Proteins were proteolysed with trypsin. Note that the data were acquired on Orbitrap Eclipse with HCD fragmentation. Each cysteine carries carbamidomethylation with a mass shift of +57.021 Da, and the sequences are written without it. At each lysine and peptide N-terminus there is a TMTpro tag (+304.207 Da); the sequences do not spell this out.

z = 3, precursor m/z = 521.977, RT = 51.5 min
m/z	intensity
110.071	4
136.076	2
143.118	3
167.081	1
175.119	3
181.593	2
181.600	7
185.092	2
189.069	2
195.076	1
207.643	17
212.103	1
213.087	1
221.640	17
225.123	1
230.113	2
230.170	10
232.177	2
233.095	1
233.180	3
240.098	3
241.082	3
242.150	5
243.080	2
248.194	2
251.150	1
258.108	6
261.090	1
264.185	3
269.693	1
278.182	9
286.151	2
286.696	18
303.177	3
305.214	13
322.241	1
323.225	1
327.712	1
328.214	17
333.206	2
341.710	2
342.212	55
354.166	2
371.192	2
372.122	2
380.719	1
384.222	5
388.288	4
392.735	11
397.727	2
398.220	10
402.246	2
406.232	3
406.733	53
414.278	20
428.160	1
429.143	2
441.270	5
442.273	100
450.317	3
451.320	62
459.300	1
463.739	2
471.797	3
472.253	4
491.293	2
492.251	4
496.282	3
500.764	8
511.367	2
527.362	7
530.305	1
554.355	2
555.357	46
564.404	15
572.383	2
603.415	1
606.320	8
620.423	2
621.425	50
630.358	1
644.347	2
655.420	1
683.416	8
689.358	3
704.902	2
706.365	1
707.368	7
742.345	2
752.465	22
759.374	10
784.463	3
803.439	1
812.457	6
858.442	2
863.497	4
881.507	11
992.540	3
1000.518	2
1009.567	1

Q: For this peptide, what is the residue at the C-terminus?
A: Lysine [K].

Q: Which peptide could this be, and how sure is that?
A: HLQEMGLK (prob. 0.99)

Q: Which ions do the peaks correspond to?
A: [(110.071, "immonium H"), (189.069, "int MG"), (221.640, "b1(2+)"), (230.113, "int QE-CO"), (233.095, "int EM-CO"), (240.098, "int QE-H2O"), (242.150, "int LQ"), (243.080, "int EM-H2O"), (258.108, "int QE"), (261.090, "int EM"), (278.182, "b2(2+)"), (305.214, "tag ion"), (333.206, "b3-H2O(2+)"), (342.212, "b3(2+)"), (371.192, "int LQE"), (397.727, "b4-H2O(2+)"), (398.220, "b4-NH3(2+)"), (406.733, "b4(2+)"), (414.278, "a1"), (442.273, "b1"), (451.320, "y1"), (463.739, "b5-NH3(2+)"), (472.253, "b5(2+)"), (492.251, "b6-NH3(2+)"), (496.282, "y6-H2O(2+)"), (500.764, "b6(2+)"), (527.362, "a2"), (555.357, "b2"), (564.404, "y2"), (603.415, "y3-H2O"), (621.425, "y3"), (655.420, "a3"), (683.416, "b3"), (752.465, "y4"), (784.463, "a4"), (812.457, "b4"), (863.497, "y5-H2O"), (881.507, "y5"), (992.540, "y6-NH3"), (1000.518, "b6"), (1009.567, "y6")]

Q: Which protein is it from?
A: Alanine--glyoxylate aminotransferase (Agxt, O35423), residues 323 to 330.

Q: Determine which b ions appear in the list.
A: b1, b2, b3, b4, b5 and b6.

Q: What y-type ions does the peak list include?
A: y1, y2, y3, y4, y5 and y6.

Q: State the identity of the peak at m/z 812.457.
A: The signal at m/z 812.457 corresponds to b4, namely the first 4 residues (HLQE), charge 1+.